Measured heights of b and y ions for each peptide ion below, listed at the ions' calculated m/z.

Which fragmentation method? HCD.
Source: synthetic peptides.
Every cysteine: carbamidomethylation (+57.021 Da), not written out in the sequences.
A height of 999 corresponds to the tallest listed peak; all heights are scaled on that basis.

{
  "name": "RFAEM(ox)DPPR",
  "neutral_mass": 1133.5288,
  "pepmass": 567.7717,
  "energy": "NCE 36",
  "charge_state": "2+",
  "mz_values": [175.119,272.172,369.224,504.257,766.319],
  "intensity_values": [230,30,999,30,180],
  "ion": ["y1","y2","y3","b4","b6"]
}

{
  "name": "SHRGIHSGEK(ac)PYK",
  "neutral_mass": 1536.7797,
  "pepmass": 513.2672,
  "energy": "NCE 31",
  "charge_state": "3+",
  "mz_values": [147.113,225.098,276.156,310.176,344.686,353.692,388.202,407.229,416.712,425.719,438.221,481.234,494.248,551.305,566.286,577.334,579.301,614.813,657.352,688.364,696.344,706.377,763.398,832.417,850.430,961.460,1131.565],
  "intensity_values": [260,90,20,90,470,30,220,380,80,30,30,180,130,360,999,140,20,150,30,170,140,20,270,30,549,90,70],
  "ion": ["y1","b2","b5++","y2","b6++","y5++","b7++","y3","b8++","y7++","b4","b9++","y8++","b5","b10++","y4","y10++","b11++","y11++","b6","b12++","y5","y6","b8","y7","b9","b10"]
}

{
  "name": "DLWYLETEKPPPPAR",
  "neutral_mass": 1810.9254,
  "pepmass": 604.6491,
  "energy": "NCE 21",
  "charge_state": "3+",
  "mz_values": [229.118,317.687,381.735,415.198,440.262,496.780,537.314,561.301,578.261,617.843,634.367,691.345,699.375,783.896,792.414,820.388],
  "intensity_values": [200,160,20,170,20,50,50,130,50,360,160,20,949,10,999,20],
  "ion": ["b2","y6++","y7++","b3","y4","y9++","y5","y10++","b4","y11++","y6","b5","y12++","b13++","y13++","b6"]
}

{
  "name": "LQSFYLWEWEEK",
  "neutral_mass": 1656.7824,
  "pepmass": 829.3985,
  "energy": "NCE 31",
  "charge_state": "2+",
  "mz_values": [147.113,242.150,276.155,329.182,405.198,476.250,591.277,720.320,906.399,1019.483,1182.547,1329.615,1416.647],
  "intensity_values": [100,999,170,320,160,30,619,410,689,509,450,180,889],
  "ion": ["y1","b2","y2","b3","y3","b4","y4","y5","y6","y7","y8","y9","y10"]
}

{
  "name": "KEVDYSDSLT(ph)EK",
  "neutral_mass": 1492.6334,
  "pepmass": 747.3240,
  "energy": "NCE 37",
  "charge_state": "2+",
  "mz_values": [147.113,258.145,276.155,357.213,635.304,657.286,722.336,837.362,1037.479,1137.435],
  "intensity_values": [466,999,366,599,233,100,100,433,166,67],
  "ion": ["y1","b2","y2","b3","b5","y5","b6","b7","b9","y9"]
}

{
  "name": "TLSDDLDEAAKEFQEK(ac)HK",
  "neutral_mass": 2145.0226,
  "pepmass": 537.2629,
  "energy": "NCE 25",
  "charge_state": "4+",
  "mz_values": [147.113,215.139,302.171,429.727,462.905,501.248,532.225,538.942,558.296,577.285,583.320,593.814,615.627,629.333,644.638,645.309,682.332,693.854,711.378,751.368,807.910,865.423,922.937,966.453],
  "intensity_values": [10,130,10,10,20,10,10,20,20,60,20,40,80,80,999,150,50,100,10,240,110,200,40,20],
  "ion": ["y1","b2","b3","y6++","y11+++","y12+++","b5","y13+++","y8++","y14+++","y4","y9++","y15+++","y10++","y16+++","b6","y17+++","y11++","y5","y12++","y13++","y14++","y15++","y16++"]
}